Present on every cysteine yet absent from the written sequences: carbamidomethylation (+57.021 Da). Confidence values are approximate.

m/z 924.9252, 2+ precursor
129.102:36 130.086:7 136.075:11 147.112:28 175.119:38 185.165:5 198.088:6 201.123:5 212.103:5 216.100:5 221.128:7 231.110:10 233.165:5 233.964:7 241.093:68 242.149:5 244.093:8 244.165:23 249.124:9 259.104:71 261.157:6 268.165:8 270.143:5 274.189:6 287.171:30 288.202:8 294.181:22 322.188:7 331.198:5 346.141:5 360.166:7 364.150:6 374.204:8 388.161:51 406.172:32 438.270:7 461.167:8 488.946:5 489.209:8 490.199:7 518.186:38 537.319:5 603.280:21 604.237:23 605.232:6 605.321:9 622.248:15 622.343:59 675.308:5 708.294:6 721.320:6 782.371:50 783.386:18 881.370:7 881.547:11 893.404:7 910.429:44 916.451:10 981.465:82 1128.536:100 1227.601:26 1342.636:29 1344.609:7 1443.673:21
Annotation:
m/z 175.119: y1 +R
m/z 274.189: y2 +V
m/z 622.343: y6
m/z 782.371: y7 +C
m/z 910.429: y8 +Q
m/z 981.465: y9 +A
m/z 1128.536: y10 +F
m/z 1227.601: y11 +V
m/z 1342.636: y12 +D
m/z 1443.673: y13 +T
m/z 259.104: b3 +[Carbamyl]-GGT
m/z 406.172: b4 +F
m/z 622.248: b6 +TD
m/z 721.320: b7 +V
m/z 605.321: y6-17
m/z 893.404: y8-17
m/z 241.093: b3-18
m/z 388.161: b4-18
m/z 489.209: b5-18
m/z 604.237: b6-18
m/z 231.110: a3
m/z 212.103: internal-PGG
m/z 221.128: internal-TF-28
m/z 249.124: internal-TF
m/z 346.141: internal-FTD-18
m/z 364.150: internal-FTD
ID: [Carbamyl]-GGTFTDVFAQCPGGHVR (confidence 0.99)
Modifications: carbamylation on the N-terminus
Formula: C79H117N25O25S
Error: -0.8 ppm
Bonds covered: 11 of 16
From protein: 5-oxoprolinase (OPLAH, O14841)
Location: 15-31

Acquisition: Organism of origin: Homo sapiens. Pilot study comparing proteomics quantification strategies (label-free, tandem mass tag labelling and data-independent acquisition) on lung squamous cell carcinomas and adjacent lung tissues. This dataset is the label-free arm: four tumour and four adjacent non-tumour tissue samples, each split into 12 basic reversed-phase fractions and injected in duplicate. Recorded for this sample: material: lung tissue; clinical group: lung squamous cell carcinoma tumor; method: label-free LC-MS/MS, Q Exactive, basic reversed-phase fractionation; fraction: bRPLC fraction 11. Digestion enzyme: trypsin. The peptide ions were fragmented by HCD.